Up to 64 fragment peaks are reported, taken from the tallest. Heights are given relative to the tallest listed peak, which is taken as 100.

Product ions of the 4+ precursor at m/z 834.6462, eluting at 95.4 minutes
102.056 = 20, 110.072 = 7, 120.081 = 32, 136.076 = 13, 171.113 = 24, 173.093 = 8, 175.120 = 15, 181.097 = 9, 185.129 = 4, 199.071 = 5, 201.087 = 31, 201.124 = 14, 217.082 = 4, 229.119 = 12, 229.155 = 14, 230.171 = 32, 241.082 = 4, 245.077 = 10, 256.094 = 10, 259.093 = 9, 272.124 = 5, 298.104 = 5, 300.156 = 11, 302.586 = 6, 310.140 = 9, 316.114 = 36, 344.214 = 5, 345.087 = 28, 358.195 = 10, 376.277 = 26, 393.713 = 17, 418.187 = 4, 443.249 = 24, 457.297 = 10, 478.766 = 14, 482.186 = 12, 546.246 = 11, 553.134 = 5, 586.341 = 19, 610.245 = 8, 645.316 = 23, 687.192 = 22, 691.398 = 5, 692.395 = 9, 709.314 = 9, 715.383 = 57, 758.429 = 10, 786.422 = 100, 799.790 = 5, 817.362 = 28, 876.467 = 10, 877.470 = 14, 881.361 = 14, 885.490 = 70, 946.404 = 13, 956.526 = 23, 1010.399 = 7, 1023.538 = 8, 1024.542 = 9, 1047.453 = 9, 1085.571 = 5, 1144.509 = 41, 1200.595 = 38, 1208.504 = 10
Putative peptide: (tmt)-NLEEAVAEDLAEVLGSEEPTEGDVQC(cam)M(ox)R
Est. probability: 99%
Modified residues: a TMT 6/10/11-plex tag on the N-terminus, carbamidomethylation on C26 and oxidation on M27
Molecular formula: C134[13C]4H224N35[15N]O55S2
Precursor mass error: +5.2 ppm
Intensity explained: 60%
Bond coverage: 16 of 27
Protein: Xin actin-binding repeat-containing protein 1 (Xirp1, O70373)
Location: 68-95
Protein's organism: Mus musculus
Assigned peaks: 786.422 = b5, 885.490 = b6, 715.383 = b4, 1144.509 = y10-CH4SO, 1200.595 = b9, 316.114 = AED internal, 230.171 = cleaved tag, 817.362 = y7-CH4SO, 956.526 = b7, 645.316 = y5-CH4SO, 102.056 = imm E, 586.341 = b3, 175.120 = y1, 881.361 = y7, 946.404 = y8-CH4SO, 482.186 = y3, 546.246 = y4-CH4SO, 300.156 = EAV internal, 758.429 = a5, 1208.504 = y10, 457.297 = b2, 1047.453 = y9-CH4SO, 709.314 = y5, 610.245 = y4, 1010.399 = y8, 344.214 = b1, 272.124 = GDV internal, 1085.571 = b8, 298.104 = AED-H2O internal, 418.187 = y3-CH4SO

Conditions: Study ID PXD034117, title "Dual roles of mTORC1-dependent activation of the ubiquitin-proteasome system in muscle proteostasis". The sample comes from Mus musculus. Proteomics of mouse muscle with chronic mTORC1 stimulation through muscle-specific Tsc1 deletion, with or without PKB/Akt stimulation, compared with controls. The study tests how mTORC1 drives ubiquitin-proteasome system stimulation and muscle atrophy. Sample conditions: material: skeletal muscle. Proteolytic enzyme: trypsin. Spectrometer: Q Exactive HF.